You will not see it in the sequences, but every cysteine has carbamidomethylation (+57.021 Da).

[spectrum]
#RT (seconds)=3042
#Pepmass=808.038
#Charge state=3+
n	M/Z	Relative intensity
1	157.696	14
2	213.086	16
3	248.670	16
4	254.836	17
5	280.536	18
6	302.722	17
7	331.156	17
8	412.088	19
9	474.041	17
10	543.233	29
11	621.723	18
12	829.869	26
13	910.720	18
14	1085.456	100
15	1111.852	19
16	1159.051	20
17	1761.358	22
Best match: IEM[Oxidation]NFLPDVYVPCEVCHGAR 60% / something unlisted 40%
Labelled peaks:
y9: 1085.456
y9^2+: 543.233
y14^2+: 829.869

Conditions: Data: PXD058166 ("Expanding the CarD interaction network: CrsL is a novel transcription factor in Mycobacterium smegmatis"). Sample species: Mycolicibacterium smegmatis. The sample: material: cells; genotype: ApeB-FLAG; treatment: anhydrotetracycline induction; dose: 10 ng/mL anhydrotetracycline; time: exponential phase (6 h); medium: Middlebrook 7H9 with 0.2% glycerol and 0.05% Tween 80; extract: anti-FLAG immunoprecipitation eluate. Proteolysis was carried out with trypsin. Peptides were fragmented with HCD and the spectra were recorded on Orbitrap Fusion Lumos.